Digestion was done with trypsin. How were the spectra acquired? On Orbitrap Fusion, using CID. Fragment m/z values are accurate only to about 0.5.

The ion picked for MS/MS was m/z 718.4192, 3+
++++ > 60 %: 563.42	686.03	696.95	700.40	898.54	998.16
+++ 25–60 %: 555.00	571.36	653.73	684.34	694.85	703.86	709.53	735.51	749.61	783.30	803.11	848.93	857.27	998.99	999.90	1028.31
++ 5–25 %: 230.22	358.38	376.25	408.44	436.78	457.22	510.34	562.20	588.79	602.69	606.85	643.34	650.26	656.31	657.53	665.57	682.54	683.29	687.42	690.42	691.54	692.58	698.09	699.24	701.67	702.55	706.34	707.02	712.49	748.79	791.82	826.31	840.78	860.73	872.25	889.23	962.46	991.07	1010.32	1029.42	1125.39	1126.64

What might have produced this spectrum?
[+229.1629]-QVNIVGTSPPSQPSRK[+229.1629]
How sure: secure, 99%

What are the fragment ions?
376.25 [y1] | 606.85 [y9²⁺] | 686.03 [y11²⁺] | 735.51 [y12²⁺] | 791.82 [y13²⁺] | 848.93 [y14²⁺] | 898.54 [y15²⁺] | 457.22 [b2] | 571.36 [b3] | 684.34 [b4] | 783.30 [b5] | 699.24 [y4-NH3] | 826.31 [y5-H2O] | 656.31 [a4] | 563.42 [y8²⁺ or b9²⁺] | 1028.31 [y7 or b8] | 1125.39 [b9 or y8] | 712.49 [precursor-H2O³⁺]

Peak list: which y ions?
y1, y9, y11, y12, y13, y14 and y15.

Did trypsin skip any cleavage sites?
1, located after R15.

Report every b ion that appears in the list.
b2, b3, b4 and b5.